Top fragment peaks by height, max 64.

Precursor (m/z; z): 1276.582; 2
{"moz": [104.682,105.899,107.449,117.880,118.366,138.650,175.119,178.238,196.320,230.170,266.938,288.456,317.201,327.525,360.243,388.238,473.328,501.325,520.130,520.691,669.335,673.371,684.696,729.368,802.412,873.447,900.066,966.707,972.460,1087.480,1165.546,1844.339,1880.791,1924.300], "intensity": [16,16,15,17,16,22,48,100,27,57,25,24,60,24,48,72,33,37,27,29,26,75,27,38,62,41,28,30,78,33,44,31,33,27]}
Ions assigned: 972.460 is y7+, 673.371 is b5+, 388.238 is b2+, 802.412 is b6+, 317.201 is b1+, 230.170 is tag ion, 360.243 is a2+, 175.119 is y1+, 1165.546 is b9+, 873.447 is b7+, 729.368 is y5+, 501.325 is b3+, 1087.480 is y8+, 473.328 is a3+
Top hit: [TMT6plex]-SALGDEAYEWNDNEMYLFR [99%]
Modifications: a TMT 6/10/11-plex tag on the N-terminus; Chemical formula: C111[13C]4H163N26[15N]O37S; Calculated monoisotopic mass: 2551.1528 Da; Intensity explained: 56%; Backbone bonds with an ion: 11 of 18; Order taken from the database: G4-D5, Y8-E9, W10-N11, N13-E14, M15-F18

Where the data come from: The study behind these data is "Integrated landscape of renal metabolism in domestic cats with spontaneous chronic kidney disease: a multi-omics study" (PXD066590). The sample is from Felis catus. Conditions of this sample: material: kidney cortex. Digestion enzyme: trypsin. These spectra were measured on Orbitrap Fusion Lumos.